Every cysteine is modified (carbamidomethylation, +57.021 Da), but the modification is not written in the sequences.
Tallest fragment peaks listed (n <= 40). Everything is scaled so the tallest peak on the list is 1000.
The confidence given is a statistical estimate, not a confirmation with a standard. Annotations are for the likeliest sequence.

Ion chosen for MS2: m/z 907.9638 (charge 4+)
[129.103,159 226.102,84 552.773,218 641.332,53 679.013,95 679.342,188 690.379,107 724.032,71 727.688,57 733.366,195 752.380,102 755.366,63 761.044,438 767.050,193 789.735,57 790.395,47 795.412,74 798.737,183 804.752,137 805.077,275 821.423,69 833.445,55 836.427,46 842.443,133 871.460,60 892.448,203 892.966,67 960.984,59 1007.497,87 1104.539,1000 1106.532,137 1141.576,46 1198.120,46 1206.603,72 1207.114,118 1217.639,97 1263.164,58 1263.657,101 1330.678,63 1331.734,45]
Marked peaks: 690.379 is y6 | 821.423 is y7 +M | 892.448 is y8 +A | 1007.497 is y9 +D | 1104.539 is y10 +P | 552.773 is y10++ | 1217.639 is y11 +L | 1330.678 is y12 +L | 871.460 is b8 | 960.984 is b16++ | 679.013 is b17+++ +N | 733.366 is b18+++ +Y | 767.050 is b19+++ +T | 1206.603 is b20++ +L | 804.752 is b20+++ | 1263.164 is b21++ +L | 842.443 is b21+++ | 1263.657 is y21-NH3++ | 1141.576 is b19-NH3++ | 1198.120 is b20-NH3++ | 679.342 is b17+++ iso1 | 1207.114 is b20++ iso1
Sequence: KAQEVVTDTNYRQHLHNYTLLPDAMSVELSR
Match confidence: highly likely
Competing matches: none in contention
Mods: none
Molecular formula: C157H250N46O51S
Theoretical neutral mass: 3627.8104 Da
Mass error: +4.3 ppm
Intensity explained: 62%
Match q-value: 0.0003
Species: Pogona vitticeps
Neutral mass: 3627.826 Da
Order not shown by the fragments: K1-D8, T9-H16, S26-R31

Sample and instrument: Organisms in this study: Anolis carolinensis and Pogona vitticeps. Experimental condition: material: back skin. The peptides result from digestion with trypsin. Acquired on Orbitrap Exploris 480 with HCD.